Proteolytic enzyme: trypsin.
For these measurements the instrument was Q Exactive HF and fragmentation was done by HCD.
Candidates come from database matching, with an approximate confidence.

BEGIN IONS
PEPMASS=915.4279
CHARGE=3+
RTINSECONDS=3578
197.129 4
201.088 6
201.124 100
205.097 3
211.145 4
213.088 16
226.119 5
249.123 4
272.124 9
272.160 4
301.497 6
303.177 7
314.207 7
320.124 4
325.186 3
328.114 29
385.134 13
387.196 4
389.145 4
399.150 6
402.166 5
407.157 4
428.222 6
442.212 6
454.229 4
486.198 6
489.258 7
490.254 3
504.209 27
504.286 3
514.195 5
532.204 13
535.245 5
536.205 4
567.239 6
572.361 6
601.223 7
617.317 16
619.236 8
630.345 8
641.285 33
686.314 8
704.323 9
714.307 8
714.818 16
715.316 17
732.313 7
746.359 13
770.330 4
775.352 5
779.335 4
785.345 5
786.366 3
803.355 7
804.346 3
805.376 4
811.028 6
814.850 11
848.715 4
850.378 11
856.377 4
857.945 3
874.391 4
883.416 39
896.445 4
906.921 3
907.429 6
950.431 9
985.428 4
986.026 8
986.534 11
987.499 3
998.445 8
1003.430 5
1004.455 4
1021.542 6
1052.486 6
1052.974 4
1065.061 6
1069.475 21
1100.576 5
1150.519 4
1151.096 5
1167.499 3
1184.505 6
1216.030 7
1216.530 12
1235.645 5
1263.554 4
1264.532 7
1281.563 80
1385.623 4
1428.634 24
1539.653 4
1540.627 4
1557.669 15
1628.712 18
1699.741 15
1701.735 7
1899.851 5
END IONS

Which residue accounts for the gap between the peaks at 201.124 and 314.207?
The difference is 113.083, which corresponds to leucine or isoleucine (L/I), residue mass 113.084.

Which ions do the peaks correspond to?
303.177 y2 +QR, 489.258 y3 +W, 617.317 y4 +Q, 746.359 y5 +E, 883.416 y6 +H, 442.212 y6 2+, 998.445 y7 +D, 1069.475 y8 +A, 535.245 y8 2+, 1184.505 y9 +D, 1281.563 y10 +P, 641.285 y10 2+, 1428.634 y11 +F, 714.818 y11 2+, 1557.669 y12 +E, 779.335 y12 2+, 1628.712 y13 +A, 814.850 y13 2+, 1699.741 y14 +A, 850.378 y14 2+, 906.921 y15 2+ +L, 1899.851 y16 +S, 950.431 y16 2+, 1052.486 y18 2+ +GF, 1167.499 y20 2+ +DD, 1216.030 y21 2+ +P, 811.028 y21 3+, 848.715 y22 3+ +L, 201.124 b2 +TV, 314.207 b3 +L, 1263.554 y10-H2O, 1264.532 y10-NH3, 1539.653 y12-H2O, 1540.627 y12-NH3, 770.330 y12-H2O 2+, 201.088 internal AE, 205.097 internal GF, 211.145 internal LP, 213.088 internal PD, 272.124 internal AAE, 272.160 internal SLA, 320.124 internal DGF, 328.114 internal PDD, 385.134 internal PDDG, 399.150 internal PDAD, 407.157 internal DGFS, 532.204 internal PDDGF, 619.236 internal PDDGFS, 715.316 y11 2+ isotope, 907.429 y15 2+ isotope, 1216.530 y21 2+ isotope

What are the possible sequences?
1) TVLPDDGFSLAAEFPDADHEQWQR, 99%